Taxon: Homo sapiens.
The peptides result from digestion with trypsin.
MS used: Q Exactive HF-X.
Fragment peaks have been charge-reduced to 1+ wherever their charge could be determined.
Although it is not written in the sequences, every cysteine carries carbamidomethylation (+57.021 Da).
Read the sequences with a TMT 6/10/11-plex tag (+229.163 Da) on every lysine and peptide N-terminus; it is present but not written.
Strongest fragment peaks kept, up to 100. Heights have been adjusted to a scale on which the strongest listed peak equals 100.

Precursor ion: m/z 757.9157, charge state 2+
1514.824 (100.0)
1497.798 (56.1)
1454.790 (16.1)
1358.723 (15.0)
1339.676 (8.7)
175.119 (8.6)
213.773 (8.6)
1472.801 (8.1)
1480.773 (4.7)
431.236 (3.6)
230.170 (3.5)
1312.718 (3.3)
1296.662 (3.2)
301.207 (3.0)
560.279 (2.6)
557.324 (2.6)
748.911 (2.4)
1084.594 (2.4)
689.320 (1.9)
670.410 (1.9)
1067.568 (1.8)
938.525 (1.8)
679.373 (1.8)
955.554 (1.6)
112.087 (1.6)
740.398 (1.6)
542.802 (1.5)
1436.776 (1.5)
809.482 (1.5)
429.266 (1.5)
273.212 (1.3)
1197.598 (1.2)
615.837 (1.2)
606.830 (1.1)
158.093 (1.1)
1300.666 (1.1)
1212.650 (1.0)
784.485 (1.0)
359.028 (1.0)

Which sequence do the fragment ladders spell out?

The 2+ precursor at m/z 757.9157 corresponds to a neutral mass of 1513.817 Da.

The y series goes from the C-terminus, and its starting value is water plus a proton (19.018):
y1 175.119: +156.101 = R
y3 431.236: +256.117 = tentatively Q + Q
y4 560.279: +129.043 = E
y5 689.320: +129.041 = E
From the last y ion to the intact peptide (MH+): 825.50 = an unread stretch

The b ions, taken from the N-terminus, build up from a proton (1.007):
b1 301.207: +300.200 = A with the terminal +229.16
b2 429.266: +128.059 = Q
b3 557.324: +128.058 = Q
b4 670.410: +113.086 = L/I
b6 955.554: +285.144 = possibly E + R, or V + W
b7 1084.594: +129.040 = E
b8 1212.650: +128.056 = Q
The whole peptide (MH+ - H2O) lies 284.16 above the last b ion, matching possibly Q + R

Across the two ladders, b 670.410 to the complement of y 689.320: 156.10 = R
Across the two ladders, b 1212.650 to the complement of y 175.119: 128.06 = Q

The peptide assignment is AQQLREEQQR, for which the calculated mass is 1513.816 Da. These steps cannot tell L from I.

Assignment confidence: almost certain
Assignments: 1514.824 -> p, 175.119 -> y1, 431.236 -> y3, 230.170 -> intact tag, 301.207 -> b1, 560.279 -> y4, 557.324 -> b3, 748.911 -> p-H2O++, 1084.594 -> b7, 689.320 -> y5, 670.410 -> b4, 1067.568 -> b7-NH3, 938.525 -> b6-NH3, 955.554 -> b6, 112.087 -> R-NH3 immonium, 542.802 -> b7++, 809.482 -> b5-NH3, 429.266 -> b2, 273.212 -> a1, 1197.598 -> y9-NH3, 606.830 -> b8++, 158.093 -> y1-NH3, 1212.650 -> b8